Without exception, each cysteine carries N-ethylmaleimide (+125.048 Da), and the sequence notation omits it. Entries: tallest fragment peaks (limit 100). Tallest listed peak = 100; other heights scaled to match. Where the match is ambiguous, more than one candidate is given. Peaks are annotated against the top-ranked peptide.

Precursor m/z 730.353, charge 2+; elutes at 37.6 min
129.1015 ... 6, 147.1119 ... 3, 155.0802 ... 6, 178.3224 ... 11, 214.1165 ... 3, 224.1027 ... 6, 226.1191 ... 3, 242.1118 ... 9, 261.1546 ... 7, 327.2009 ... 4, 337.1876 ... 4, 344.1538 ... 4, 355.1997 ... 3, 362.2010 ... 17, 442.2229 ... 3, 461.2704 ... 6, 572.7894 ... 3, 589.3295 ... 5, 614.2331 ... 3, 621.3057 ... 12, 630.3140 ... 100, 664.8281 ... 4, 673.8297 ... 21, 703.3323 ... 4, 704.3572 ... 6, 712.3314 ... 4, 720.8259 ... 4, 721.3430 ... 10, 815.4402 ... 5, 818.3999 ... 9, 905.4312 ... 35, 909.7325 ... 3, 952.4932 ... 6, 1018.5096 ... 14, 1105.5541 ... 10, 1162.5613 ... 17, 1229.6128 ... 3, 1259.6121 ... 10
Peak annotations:
* 129.1015 = y1-H2O+
* 147.1119 = y1+
* 155.0802 = internal-PG
* 224.1027 = internal-SPG-H2O
* 242.1118 = internal-SPG
* 261.1546 = y2+
* 355.1997 = internal-PGSL
* 362.2010 = y3+
* 461.2704 = y4+
* 572.7894 = y11-H2O++
* 589.3295 = y5+
* 621.3057 = y12-H2O++
* 630.3140 = y12++
* 664.8281 = y13-H2O++
* 673.8297 = y13++
* 704.3572 = y6+
* 721.3430 = precursor-H2O++
* 818.3999 = y7+
* 905.4312 = y8+
* 1018.5096 = y9+
* 1105.5541 = y10+
* 1162.5613 = y11+
* 1259.6121 = y12+
Proposed sequence: [Acetyl]-ASPGSLSNDQVTNK (prob. 99%)
Mods: acetylation on the N-terminus
Chemical formula: C59H98N18O25
Theoretical neutral mass: 1458.6951 Da
Share of listed intensity explained: 84%
Bond coverage: 13 of 13
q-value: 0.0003
Order taken from the database: none

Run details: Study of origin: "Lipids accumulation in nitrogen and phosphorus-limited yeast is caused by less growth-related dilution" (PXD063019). Species in the dataset: Yarrowia lipolytica and Rhodotorula toruloides. Sample conditions: strain: IFO0880; material: cells; method: label-free data-dependent acquisition, Orbitrap Fusion Lumos. Digestion protease: trypsin. Fragment ions were generated by HCD.